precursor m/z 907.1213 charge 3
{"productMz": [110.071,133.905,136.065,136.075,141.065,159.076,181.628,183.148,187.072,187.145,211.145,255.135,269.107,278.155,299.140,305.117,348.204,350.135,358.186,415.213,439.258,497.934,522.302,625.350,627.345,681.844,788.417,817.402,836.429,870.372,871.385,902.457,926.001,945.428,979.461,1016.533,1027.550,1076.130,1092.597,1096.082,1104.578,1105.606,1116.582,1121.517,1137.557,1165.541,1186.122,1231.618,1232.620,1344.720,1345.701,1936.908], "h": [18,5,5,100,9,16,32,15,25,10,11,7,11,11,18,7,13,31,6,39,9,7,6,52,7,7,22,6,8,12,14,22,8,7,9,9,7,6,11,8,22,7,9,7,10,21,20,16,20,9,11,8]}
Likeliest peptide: GEYYSNRPPTPLLDTINYPIHMK
Certainty: confident, 99%
Competing matches: none in contention
Elemental formula: C124H187N31O36S
Intensity explained: 62%
Bonds covered: 12 of 22
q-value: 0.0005
Organism: Arabidopsis thaliana
Stretches of unproven order: G1-E2, Y4-R7, P8-T10, P11-L12, T15-I16, P19-I20, M22-K23
Labelled peaks:
y2	278.16
y3	415.21
y5	625.35
y6	788.42
y7	902.46
y9	1116.58
y10	1231.62
y11	1344.72
b2	187.07
b3	350.14
b7	870.37
b10	1165.54
a2	159.08
PL-CO internal	183.15
PL internal	211.15
HM internal	269.11
PIH internal	348.20
SNR internal	358.19
PLLD internal	439.26
immonium H	110.07
immonium Y	136.08
y10 isotope	1232.62

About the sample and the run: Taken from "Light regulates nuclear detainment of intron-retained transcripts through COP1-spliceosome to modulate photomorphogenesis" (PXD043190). Sample: Arabidopsis thaliana. Immunoprecipitation of tagged DCS proteins, on-bead Lys-C/trypsin digestion, StageTip cleanup; Easy-nLC 1200 with a 35 cm C18 column, 75 min gradient; Orbitrap Eclipse DDA with HCD fragmentation and ion-trap MS2. The sample: genotype: DCS3 overexpression (HA tag); treatment: immunoprecipitation bait DCS3 (HA tag). The protease used was trypsin. Peptides were fragmented with HCD.